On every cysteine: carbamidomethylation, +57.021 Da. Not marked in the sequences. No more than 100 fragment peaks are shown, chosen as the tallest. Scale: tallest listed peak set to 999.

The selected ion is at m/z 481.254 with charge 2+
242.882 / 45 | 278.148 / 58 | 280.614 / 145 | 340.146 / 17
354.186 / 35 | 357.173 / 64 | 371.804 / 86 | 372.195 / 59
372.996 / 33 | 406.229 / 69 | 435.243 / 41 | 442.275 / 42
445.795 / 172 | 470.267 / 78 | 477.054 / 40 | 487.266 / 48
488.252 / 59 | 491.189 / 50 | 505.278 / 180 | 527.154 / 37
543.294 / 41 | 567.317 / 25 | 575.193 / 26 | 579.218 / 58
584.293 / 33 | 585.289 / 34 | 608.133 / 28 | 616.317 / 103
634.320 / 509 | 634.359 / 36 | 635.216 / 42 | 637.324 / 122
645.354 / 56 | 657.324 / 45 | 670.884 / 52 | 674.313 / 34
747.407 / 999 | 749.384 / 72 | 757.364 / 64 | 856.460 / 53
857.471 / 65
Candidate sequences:
* DVIEQVMK | 99%
PTMs: none | Chemical formula: C41H72N10O14S | Theoretical neutral mass: 960.4950 Da | Matched intensity: 50% | Backbone bonds with an ion: 4 of 7 | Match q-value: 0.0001
Fragment ions: 487.266 [y4-H2O]; 488.252 [y4-NH3]; 505.278 [y4]; 585.289 [b5]; 616.317 [y5-H2O]; 634.320 [y5]; 747.407 [y6]

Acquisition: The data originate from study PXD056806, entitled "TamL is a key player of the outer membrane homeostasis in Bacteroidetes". Origin (species): Flavobacterium johnsoniae. Experimental condition: medium: CYE medium. Enzyme used for proteolysis: trypsin. For these measurements the instrument was timsTOF Pro.